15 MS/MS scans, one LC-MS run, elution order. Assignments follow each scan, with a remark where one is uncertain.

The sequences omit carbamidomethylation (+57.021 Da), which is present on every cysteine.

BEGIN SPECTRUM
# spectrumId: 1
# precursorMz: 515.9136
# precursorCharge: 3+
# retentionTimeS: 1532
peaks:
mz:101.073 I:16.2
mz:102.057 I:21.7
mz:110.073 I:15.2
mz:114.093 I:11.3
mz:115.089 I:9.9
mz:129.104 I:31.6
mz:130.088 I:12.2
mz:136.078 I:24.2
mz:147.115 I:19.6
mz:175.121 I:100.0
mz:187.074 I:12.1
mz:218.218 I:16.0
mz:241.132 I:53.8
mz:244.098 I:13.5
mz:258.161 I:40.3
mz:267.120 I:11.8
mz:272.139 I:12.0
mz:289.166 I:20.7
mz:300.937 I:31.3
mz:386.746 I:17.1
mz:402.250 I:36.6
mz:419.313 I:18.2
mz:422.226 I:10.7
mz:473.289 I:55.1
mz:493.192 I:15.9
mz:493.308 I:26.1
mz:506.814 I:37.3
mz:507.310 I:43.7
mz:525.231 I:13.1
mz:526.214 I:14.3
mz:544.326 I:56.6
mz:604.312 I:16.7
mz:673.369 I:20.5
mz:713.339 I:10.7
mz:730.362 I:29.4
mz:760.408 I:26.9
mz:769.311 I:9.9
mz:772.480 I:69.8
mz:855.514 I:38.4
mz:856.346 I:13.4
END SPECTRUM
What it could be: unidentified

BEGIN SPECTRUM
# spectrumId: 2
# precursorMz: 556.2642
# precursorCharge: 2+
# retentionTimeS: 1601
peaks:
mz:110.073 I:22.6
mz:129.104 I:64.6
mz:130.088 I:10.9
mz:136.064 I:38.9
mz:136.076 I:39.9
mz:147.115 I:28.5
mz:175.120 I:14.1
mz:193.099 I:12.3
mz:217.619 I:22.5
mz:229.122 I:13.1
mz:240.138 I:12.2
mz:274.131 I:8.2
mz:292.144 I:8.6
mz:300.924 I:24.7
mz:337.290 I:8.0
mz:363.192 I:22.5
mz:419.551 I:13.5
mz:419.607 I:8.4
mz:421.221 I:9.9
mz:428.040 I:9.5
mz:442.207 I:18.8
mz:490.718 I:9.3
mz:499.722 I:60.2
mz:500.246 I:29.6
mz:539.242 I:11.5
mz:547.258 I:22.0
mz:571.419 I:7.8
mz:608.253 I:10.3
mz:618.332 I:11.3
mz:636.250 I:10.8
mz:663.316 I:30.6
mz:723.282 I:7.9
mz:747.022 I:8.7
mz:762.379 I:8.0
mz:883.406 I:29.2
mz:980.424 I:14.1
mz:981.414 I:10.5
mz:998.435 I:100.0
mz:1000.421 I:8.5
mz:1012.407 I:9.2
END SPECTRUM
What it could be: no reliable match

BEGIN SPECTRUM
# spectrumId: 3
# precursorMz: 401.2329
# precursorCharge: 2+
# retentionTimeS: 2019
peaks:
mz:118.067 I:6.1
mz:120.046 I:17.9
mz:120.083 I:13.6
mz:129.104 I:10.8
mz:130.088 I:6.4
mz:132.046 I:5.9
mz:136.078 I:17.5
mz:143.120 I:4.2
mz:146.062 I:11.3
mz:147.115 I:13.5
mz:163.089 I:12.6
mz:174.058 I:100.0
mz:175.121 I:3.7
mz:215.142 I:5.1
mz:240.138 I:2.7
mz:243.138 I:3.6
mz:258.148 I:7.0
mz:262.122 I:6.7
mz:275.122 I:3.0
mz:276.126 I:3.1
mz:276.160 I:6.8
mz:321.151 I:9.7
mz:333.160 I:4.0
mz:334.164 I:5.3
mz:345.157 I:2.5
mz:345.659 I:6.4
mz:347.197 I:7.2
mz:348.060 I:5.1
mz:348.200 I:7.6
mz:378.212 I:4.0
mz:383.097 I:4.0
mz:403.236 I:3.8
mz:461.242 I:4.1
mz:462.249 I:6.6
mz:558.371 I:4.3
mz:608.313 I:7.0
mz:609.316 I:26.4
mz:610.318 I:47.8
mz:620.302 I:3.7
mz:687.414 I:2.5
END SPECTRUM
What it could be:
1. ENAGGLLK (35%)
Peak identities: 147.115 -> y1 +K, 558.371 -> y6, 130.088 -> y1-17

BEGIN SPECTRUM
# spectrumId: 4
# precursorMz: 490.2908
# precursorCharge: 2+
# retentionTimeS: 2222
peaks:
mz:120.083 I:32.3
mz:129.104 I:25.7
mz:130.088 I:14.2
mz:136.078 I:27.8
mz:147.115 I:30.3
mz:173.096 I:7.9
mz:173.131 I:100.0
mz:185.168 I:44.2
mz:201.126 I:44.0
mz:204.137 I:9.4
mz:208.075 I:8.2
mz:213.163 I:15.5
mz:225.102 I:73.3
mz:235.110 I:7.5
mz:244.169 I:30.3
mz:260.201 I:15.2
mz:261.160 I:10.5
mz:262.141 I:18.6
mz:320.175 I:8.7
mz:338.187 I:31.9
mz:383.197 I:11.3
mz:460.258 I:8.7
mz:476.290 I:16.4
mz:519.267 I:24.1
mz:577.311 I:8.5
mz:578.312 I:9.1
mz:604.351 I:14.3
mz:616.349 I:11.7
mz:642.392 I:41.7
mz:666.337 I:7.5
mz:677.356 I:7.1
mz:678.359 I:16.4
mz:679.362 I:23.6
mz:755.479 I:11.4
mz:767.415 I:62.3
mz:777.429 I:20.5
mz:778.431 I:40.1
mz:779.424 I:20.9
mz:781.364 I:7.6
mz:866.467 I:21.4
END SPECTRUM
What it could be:
1. SHIPIGDLK (80%)
Peak identities: 147.115 -> y1 +K, 260.201 -> y2 +L, 642.392 -> y6, 755.479 -> y7 +I, 225.102 -> b2 +SH, 338.187 -> b3 +I, 129.104 -> y1-18, 130.088 -> y1-17, 320.175 -> b3-18, 383.197 -> int(PIGD)

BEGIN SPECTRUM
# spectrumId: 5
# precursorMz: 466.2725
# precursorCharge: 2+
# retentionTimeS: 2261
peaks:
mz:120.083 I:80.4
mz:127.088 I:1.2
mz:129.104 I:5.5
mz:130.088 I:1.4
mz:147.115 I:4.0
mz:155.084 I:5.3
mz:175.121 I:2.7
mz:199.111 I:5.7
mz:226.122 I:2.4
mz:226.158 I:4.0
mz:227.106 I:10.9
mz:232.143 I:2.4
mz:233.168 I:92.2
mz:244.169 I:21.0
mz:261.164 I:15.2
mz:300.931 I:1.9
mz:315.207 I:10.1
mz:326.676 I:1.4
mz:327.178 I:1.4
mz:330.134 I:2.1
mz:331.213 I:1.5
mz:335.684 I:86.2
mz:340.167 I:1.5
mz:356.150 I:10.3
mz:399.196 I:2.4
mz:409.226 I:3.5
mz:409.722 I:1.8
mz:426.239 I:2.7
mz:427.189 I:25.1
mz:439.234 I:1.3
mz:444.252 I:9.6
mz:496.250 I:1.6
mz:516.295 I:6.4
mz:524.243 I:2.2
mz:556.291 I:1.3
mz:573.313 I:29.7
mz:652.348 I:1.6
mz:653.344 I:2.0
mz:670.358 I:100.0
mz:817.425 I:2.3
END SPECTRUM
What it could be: unassigned

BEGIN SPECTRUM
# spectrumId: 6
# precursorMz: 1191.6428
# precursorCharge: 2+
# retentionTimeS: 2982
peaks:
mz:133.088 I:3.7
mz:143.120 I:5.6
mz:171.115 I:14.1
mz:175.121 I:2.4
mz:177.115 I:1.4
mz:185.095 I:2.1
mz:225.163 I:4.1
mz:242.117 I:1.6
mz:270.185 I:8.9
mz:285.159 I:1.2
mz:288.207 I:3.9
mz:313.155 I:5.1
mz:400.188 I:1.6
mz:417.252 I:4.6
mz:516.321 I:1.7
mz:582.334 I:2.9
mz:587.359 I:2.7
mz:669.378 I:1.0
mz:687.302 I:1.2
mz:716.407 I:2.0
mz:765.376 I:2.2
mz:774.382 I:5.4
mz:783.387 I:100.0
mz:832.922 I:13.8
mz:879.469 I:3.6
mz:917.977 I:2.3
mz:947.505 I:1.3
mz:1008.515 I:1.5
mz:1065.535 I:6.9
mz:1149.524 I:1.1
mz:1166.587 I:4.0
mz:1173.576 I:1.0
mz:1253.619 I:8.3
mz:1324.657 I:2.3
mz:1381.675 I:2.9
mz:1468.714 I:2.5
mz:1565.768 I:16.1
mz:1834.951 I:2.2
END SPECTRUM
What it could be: no peptide assigned

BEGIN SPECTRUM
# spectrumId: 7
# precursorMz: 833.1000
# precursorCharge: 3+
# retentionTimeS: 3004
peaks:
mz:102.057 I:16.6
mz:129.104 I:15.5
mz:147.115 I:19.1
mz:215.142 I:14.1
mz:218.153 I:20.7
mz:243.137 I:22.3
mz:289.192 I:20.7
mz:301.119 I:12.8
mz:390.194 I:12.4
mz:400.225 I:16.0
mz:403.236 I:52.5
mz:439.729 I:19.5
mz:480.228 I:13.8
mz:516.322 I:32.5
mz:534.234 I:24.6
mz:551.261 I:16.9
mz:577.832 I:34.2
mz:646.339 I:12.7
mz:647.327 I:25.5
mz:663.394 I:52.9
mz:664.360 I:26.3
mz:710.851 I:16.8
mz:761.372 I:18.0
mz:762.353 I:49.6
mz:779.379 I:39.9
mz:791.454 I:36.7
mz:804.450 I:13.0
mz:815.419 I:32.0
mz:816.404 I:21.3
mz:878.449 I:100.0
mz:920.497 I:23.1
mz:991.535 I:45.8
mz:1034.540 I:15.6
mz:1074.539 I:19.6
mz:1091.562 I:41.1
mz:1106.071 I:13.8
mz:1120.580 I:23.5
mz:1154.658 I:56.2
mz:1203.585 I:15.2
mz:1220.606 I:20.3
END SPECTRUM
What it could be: unidentified

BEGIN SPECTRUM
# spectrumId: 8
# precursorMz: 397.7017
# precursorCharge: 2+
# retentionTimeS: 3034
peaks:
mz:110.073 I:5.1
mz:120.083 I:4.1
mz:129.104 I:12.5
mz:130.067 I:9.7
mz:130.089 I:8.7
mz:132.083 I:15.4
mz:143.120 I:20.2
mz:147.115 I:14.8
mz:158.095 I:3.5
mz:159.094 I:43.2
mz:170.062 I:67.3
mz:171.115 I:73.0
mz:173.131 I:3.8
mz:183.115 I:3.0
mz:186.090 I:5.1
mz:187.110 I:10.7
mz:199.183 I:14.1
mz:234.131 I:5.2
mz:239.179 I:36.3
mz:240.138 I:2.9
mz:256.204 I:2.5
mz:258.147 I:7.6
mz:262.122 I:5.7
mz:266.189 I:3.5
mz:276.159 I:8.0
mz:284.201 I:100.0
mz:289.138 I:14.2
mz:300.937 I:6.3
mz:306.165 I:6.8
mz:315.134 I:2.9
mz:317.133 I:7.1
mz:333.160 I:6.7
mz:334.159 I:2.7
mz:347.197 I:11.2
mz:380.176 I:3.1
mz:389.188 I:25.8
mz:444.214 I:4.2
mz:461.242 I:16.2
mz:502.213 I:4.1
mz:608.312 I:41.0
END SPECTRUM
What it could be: none found

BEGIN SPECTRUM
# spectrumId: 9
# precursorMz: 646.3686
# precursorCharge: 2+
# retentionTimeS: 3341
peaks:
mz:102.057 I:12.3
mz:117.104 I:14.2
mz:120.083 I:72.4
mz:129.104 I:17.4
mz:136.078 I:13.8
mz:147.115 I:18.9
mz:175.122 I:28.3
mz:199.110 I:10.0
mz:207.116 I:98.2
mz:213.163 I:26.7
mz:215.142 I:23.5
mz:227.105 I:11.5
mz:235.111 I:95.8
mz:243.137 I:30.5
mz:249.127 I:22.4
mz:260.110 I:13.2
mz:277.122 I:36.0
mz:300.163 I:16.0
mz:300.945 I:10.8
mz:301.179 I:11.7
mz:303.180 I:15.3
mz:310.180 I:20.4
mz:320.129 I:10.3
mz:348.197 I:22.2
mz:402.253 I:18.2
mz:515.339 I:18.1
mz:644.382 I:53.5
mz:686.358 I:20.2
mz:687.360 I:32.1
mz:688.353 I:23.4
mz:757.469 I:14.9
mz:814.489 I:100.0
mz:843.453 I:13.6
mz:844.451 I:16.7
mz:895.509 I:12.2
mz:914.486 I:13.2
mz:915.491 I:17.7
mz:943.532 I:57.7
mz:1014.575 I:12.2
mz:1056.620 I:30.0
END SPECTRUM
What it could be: no reliable match

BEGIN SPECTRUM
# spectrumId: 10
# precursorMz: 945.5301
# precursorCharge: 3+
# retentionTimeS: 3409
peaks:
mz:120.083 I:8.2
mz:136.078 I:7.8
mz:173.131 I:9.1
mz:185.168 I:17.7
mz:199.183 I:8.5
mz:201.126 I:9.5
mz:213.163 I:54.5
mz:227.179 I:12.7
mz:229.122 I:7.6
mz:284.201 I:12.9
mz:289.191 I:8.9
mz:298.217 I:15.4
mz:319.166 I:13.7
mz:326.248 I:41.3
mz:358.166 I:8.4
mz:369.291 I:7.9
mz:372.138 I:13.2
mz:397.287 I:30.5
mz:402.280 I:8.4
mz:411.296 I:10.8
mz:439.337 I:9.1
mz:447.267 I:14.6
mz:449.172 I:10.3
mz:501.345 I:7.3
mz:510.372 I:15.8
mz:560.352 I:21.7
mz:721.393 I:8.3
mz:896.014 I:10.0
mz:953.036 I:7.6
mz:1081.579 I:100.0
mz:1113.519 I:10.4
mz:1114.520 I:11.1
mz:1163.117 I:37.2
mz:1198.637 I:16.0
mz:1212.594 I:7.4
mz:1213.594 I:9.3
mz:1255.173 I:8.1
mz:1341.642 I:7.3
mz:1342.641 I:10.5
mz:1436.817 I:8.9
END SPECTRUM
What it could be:
1. VLILAYPCNPTGVTYTKEEAIVLAAK (90%)
Peak identities: 289.191 -> y3 +AAK, 402.280 -> y4 +L, 501.345 -> y5 +V, 1436.817 -> y13, 896.014 -> y17(2+), 953.036 -> y18(2+) +N, 1081.579 -> y20(2+) +PC, 1163.117 -> y21(2+) +Y, 1198.637 -> y22(2+) +A, 1255.173 -> y23(2+) +L, 213.163 -> b2 +VL, 326.248 -> b3 +I, 439.337 -> b4 +L, 510.372 -> b5 +A, 201.126 -> y2-17, 185.168 -> a2, 199.183 -> int(LI-28), 227.179 -> int(LI), 284.201 -> int(AIV), 298.217 -> int(ILA), 372.138 -> int(PCN), 397.287 -> int(AIVL), 136.078 -> Imm-Y

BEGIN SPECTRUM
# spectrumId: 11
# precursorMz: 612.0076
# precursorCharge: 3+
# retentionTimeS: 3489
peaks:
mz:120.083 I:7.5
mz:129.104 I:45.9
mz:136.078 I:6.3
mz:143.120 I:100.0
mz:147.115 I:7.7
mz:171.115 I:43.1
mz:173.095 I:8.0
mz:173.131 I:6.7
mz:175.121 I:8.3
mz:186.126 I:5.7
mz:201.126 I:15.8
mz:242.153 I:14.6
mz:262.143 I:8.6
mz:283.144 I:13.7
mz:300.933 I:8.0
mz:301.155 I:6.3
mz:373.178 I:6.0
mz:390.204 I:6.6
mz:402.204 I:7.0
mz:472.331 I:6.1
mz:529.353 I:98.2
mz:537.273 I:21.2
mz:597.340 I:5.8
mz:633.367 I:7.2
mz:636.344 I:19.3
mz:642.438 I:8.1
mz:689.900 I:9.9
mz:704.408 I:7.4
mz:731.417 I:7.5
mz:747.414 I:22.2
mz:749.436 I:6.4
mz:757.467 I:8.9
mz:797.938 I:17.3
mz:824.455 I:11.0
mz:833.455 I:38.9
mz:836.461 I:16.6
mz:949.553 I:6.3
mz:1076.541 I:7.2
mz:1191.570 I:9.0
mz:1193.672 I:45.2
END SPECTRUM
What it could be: no confident match

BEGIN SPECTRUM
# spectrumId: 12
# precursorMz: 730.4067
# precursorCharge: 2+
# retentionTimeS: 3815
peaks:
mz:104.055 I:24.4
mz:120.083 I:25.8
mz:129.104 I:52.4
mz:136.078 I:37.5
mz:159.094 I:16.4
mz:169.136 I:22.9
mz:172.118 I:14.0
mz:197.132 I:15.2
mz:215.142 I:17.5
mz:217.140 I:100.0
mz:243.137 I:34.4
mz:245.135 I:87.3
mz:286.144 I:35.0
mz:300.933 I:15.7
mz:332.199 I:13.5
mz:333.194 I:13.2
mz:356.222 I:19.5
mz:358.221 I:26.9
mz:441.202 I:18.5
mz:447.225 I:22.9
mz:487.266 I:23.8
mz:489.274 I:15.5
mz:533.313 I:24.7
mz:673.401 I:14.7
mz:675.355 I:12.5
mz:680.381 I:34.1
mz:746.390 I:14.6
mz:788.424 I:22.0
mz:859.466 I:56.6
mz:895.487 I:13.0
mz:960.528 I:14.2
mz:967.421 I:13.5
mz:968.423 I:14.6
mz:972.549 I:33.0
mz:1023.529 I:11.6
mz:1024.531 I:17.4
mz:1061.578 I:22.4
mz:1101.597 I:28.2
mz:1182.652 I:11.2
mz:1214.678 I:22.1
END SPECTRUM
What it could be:
1. MLLEIADLIDANK selected as M+1 (90%)
Peak identities: 332.199 -> y3 +ANK, 447.225 -> y4 +D, 673.401 -> y6 +LI, 788.424 -> y7 +D, 859.466 -> y8 +A, 972.549 -> y9 +I, 1101.597 -> y10 +E, 1214.678 -> y11 +L, 245.135 -> b2 +ML, 358.221 -> b3 +L, 487.266 -> b4 +E, 129.104 -> y1-18, 217.140 -> a2, 215.142 -> int(LE-28), 243.137 -> int(LE), 356.222 -> int(LLE), 104.055 -> Imm-M

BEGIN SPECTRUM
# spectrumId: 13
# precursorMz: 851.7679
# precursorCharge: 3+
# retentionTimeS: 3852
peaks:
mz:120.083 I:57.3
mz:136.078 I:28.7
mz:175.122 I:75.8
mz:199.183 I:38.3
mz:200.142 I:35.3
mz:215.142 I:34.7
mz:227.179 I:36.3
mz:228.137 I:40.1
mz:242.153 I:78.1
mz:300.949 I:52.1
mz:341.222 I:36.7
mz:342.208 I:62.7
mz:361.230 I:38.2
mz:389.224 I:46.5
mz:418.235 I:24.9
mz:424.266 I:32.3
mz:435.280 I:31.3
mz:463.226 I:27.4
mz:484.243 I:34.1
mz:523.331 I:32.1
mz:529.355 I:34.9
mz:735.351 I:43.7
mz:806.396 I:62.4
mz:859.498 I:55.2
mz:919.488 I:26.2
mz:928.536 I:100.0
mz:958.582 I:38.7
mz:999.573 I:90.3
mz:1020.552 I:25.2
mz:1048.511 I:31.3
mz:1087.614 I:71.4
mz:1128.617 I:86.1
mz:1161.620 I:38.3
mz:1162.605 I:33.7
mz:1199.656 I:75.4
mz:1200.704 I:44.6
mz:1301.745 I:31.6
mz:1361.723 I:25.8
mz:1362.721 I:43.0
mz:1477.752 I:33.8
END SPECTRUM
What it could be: none found

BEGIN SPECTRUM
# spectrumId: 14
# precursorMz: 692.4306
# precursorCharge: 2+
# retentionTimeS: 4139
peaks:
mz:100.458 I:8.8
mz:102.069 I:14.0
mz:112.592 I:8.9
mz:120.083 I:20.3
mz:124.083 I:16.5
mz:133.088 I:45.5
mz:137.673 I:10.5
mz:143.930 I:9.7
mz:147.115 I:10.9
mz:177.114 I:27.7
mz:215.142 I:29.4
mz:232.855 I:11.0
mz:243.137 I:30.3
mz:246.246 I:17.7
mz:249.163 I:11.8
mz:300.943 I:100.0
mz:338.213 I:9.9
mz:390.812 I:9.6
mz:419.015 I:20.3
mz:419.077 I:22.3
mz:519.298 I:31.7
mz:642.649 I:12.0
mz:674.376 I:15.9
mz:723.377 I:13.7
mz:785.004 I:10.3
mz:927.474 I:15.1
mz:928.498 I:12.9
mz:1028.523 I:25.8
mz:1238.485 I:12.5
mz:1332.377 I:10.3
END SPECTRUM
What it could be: none found

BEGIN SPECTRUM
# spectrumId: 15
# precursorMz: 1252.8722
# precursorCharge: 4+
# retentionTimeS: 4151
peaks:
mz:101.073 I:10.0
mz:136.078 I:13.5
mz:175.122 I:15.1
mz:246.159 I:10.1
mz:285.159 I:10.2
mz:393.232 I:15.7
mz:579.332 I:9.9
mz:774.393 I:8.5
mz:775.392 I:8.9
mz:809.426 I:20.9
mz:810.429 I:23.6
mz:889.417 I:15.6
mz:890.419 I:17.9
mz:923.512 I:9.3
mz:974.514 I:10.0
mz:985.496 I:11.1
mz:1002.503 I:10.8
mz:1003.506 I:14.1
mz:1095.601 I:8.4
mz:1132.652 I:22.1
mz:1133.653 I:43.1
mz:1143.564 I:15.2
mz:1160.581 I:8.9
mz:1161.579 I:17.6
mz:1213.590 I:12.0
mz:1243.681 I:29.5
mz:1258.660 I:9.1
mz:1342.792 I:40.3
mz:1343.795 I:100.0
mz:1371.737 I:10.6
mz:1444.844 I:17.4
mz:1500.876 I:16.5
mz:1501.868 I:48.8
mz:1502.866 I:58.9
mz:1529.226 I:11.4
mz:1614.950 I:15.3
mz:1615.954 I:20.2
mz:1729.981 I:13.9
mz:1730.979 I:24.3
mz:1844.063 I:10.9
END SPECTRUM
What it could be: no confident match

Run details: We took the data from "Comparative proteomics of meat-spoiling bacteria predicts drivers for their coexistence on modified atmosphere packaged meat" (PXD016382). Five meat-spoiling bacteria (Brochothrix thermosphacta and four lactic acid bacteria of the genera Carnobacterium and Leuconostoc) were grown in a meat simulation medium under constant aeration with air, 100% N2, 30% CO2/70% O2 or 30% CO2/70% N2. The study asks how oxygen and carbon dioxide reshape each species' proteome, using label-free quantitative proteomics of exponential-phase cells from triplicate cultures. Sample conditions: material: bacterial cells; medium: meat simulation medium; time: exponential growth phase. The proteins underwent trypsin digestion. Note that the data were acquired on Q Exactive HF-X with HCD fragmentation.